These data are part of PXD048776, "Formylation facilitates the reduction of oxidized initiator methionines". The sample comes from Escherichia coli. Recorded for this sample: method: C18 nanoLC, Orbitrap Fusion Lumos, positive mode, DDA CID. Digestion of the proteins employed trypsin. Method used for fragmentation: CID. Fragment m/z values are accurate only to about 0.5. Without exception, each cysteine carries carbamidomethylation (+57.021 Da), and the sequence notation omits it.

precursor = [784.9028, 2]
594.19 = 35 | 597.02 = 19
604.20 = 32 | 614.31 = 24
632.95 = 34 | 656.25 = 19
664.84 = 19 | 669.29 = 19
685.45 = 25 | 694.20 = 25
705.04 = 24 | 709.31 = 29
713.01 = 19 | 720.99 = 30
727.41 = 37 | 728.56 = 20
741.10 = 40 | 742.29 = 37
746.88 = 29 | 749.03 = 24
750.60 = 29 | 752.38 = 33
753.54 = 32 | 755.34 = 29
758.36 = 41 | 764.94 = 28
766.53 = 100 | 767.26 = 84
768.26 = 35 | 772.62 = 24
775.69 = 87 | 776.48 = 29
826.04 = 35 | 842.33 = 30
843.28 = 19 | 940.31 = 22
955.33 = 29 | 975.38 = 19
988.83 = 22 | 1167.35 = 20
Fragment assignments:
mz,ion
594.19,y6
741.10,y7
842.33,y8
955.33,y9
614.31,b6
975.38,b9
709.31,b7-H2O
727.41,b7 or y14²⁺
775.69,p-H2O²⁺
843.28,y8 13C
Proposed sequence: DAVSQIITFGTM[Oxidation]AAK
Confidence: 0.90
Other possibilities: nothing close
Modified residues: oxidation on M12; Formula: C68H113N17O23S; Cleavages seen: 4 of 14; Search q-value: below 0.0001; Protein: DNA polymerase III subunit alpha (dnaE, Q8X8X5); Protein positions: 425-439; Residues the ladder does not order: D1-I6, G10-K15